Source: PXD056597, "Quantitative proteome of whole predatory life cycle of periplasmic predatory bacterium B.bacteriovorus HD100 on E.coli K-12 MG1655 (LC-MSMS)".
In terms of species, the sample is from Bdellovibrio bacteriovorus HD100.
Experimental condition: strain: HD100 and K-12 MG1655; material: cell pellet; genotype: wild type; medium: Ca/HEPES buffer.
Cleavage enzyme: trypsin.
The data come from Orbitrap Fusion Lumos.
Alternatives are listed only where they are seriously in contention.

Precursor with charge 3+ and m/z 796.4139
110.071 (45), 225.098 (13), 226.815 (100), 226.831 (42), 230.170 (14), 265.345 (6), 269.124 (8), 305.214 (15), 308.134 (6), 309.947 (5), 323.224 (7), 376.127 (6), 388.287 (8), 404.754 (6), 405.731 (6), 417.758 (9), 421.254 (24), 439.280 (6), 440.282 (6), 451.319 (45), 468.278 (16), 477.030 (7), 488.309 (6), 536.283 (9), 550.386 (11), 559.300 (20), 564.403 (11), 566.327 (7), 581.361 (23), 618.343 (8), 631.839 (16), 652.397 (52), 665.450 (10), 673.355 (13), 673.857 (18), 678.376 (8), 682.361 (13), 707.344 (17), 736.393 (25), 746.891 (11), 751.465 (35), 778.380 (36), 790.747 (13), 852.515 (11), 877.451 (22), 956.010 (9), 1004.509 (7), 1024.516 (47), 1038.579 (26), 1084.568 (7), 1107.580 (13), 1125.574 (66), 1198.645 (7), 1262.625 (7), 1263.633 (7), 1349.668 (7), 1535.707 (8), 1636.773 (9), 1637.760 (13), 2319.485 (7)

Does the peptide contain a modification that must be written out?
Yes. Modification(s): a TMTpro tag on the N-terminus.

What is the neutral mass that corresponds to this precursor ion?
The expression (m/z − 1.00728) × 3 evaluates to 2386.220 Da.

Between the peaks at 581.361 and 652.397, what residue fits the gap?
The difference is 71.036, which corresponds to alanine (A), residue mass 71.037.

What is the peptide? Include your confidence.
(tmtpro)-YLAVTADSHTFVAGNDVFR
Match confidence: 99%
Could also be: none in contention

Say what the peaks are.
mz,ion
110.071,imm H
225.098,int SH
305.214,whole tag
421.254,y3
440.282,a1
468.278,b1
536.283,y4
581.361,b2
631.839,b9^2+
652.397,b3
673.355,b10-H2O^2+
673.857,b10-H2O^2+ M+1
682.361,b10^2+
707.344,y6
746.891,b11-H2O^2+
751.465,b4
778.380,y7
790.747,precursor-NH3^3+
852.515,b5
877.451,y8
1024.516,y9
1038.579,b7
1125.574,y10
1262.625,y11
1263.633,y11 M+1
1349.668,y12
1535.707,y14
1636.773,y15

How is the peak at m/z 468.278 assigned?
You are looking at b1 at m/z 468.278, which corresponds to the first residue (Y), charge 1+.

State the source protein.
Uncharacterized protein (Bd2391, Q6MKJ7), residues 380 to 398.

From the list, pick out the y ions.
y3, y4, y6, y7, y8, y9, y10, y11, y12, y14 and y15.